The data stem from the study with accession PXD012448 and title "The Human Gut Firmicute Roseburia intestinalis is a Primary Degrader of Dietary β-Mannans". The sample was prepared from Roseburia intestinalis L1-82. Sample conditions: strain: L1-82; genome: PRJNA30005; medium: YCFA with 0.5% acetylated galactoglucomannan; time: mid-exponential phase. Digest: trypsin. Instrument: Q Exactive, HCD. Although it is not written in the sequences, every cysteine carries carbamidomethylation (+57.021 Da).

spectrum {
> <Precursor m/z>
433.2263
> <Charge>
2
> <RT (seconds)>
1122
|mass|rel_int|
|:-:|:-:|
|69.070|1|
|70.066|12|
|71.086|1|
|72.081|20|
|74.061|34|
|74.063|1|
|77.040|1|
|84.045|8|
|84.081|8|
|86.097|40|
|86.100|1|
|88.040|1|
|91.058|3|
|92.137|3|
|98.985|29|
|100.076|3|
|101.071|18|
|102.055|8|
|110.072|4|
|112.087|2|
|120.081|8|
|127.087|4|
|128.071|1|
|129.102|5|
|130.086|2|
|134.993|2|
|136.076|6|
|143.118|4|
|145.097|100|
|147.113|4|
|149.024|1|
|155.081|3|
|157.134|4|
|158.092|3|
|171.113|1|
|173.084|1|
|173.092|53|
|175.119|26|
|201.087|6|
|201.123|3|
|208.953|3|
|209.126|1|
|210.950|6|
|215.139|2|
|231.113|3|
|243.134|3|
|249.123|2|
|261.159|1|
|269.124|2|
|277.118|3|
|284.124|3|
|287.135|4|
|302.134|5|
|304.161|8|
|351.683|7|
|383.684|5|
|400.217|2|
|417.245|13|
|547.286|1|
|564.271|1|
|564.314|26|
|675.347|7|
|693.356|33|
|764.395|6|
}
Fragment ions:
| m/z | ion |
|---|---|
| 145.097 | a2 |
| 173.092 | b2 |
| 86.097 | L/I immonium |
| 74.061 | a1 |
| 693.356 | y5 |
| 564.314 | y4 |
| 175.119 | y1 |
| 417.245 | y3 |
| 84.045 | E-H2O immonium |
| 120.081 | F immonium |
| 102.055 | E immonium |
| 304.161 | y2 |
| 675.347 | y5-H2O |
| 764.395 | y6 |
| 201.087 | int. AE |
| 302.134 | b3 |
| 287.135 | y2-NH3 |
| 155.081 | b2-H2O |
| 243.134 | int. LE |
| 277.118 | int. EF |
| 284.124 | b3-H2O |
| 158.092 | y1-NH3 |
| 249.123 | int. EF-CO |
| 215.139 | int. LE-CO |
| 112.087 | R-NH3 immonium |
| 400.217 | y3-NH3 |
| 261.159 | int. FL |
| 547.286 | y4-NH3 |
Proposed sequence: TAEFLER
Confidence: near certain, 98%
Mods: none; Chemical formula: C38H60N10O13; Theoretical neutral mass: 864.4341 Da; Explained intensity: 70%; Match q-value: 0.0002; Measured neutral mass: 864.438 Da